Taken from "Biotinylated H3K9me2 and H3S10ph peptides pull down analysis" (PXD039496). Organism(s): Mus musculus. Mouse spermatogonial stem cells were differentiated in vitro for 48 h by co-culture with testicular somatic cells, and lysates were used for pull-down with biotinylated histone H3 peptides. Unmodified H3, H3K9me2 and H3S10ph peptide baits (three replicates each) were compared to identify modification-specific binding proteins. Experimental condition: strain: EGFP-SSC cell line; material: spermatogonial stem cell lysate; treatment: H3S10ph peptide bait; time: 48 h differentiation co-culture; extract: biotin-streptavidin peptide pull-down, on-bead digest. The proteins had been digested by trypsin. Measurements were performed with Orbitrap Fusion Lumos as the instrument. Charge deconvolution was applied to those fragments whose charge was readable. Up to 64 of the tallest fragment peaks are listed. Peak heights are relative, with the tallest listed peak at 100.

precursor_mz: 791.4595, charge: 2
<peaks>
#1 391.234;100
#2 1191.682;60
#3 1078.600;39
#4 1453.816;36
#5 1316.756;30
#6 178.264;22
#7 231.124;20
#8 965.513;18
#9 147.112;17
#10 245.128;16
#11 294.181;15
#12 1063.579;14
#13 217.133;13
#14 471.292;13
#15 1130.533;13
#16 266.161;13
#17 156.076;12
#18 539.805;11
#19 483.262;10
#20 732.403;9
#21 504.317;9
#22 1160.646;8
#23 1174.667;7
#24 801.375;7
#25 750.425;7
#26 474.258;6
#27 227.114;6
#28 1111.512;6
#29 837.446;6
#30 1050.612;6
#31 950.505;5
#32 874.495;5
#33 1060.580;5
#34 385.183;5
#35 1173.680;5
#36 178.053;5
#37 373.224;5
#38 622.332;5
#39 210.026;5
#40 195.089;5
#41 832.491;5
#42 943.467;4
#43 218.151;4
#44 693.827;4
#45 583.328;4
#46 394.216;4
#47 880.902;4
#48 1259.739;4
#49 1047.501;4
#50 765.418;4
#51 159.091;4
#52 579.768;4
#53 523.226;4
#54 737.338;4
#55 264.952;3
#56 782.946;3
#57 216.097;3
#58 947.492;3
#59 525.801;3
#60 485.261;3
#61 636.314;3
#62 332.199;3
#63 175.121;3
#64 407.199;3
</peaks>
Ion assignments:
| m/z | ion |
|---|---|
| 147.112 | y1 +K |
| 294.181 | y2 +F |
| 391.234 | y3 +P |
| 504.317 | y4 +I |
| 832.491 | y7 +SQI |
| 1259.739 | y11 |
| 1316.756 | y12 +G |
| 1453.816 | y13 +H |
| 266.161 | b2 +KH |
| 750.425 | b7 |
| 965.513 | b9 +SQ |
| 483.262 | b9++ |
| 1078.600 | b10 +I |
| 539.805 | b10++ |
| 1191.682 | b11 +I |
| 373.224 | y3-H2O |
| 474.258 | b9-H2O++ |
| 1060.580 | b10-H2O |
| 1173.680 | b11-H2O |
| 1174.667 | b11-NH3 |
| 782.946 | parent-NH3++ |
| 195.089 | internal-HG |
| 216.097 | internal-NT |
| 217.133 | internal-PF-CO |
| 245.128 | internal-PF |
Shortlist:
  KHGVNTISQIIPFK (secure, 99%)
Modified residues: none | Chemical formula: C73H120N20O19 | Precursor error: +0.4 ppm | Intensity explained: 64% | Source protein: Ribosomal L1 domain-containing protein 1 (Rsl1d1, Q8BVY0) | Position in protein: 119-132 | Precursor neutral mass: 1580.904 Da